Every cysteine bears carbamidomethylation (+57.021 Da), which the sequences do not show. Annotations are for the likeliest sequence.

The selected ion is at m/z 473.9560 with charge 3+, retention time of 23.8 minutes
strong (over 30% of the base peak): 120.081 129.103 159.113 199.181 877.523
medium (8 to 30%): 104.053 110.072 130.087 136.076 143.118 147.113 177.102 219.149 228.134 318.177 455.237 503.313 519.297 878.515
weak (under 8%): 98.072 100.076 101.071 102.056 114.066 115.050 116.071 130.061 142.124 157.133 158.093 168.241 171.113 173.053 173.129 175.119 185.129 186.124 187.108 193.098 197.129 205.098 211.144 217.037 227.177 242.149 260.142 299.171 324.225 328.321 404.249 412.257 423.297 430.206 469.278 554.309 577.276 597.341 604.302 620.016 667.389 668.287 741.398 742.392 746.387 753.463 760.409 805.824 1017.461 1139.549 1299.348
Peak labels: {"y1+": 147.113, "y4+": 318.177, "y5+": 455.237, "y6+": 554.309, "y7+": 667.389, "y9+": 877.523, "y10++": 503.313, "y12++": 597.341, "b2+": 227.177, "b7+": 753.463, "y1-H2O+": 129.103, "y1-NH3+": 130.087, "y2-H2O+": 186.124, "y2-NH3+": 187.108, "a2+": 199.181, "PIIV internal": 423.297, "Imm-M": 104.053, "Imm-H": 110.072}
Candidate: LIGMKPIIVHGGGK, confident, 99%
Modifications: none
Molecular formula: C65H114N18O15S
Precursor mass error: +2.1 ppm
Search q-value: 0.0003
From protein: Acetylglutamate kinase (argB, B0MCG0)
Organism: Anaerostipes caccae
Measured neutral mass: 1418.846 Da
Stretches of unproven order: G3-M4, P6-I7

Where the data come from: The study's record names Anaerostipes caccae and Pseudoramibacter alactolyticus. Proteins were subjected to digestion with trypsin. MS2 spectra: HCD, acquired on Q Exactive.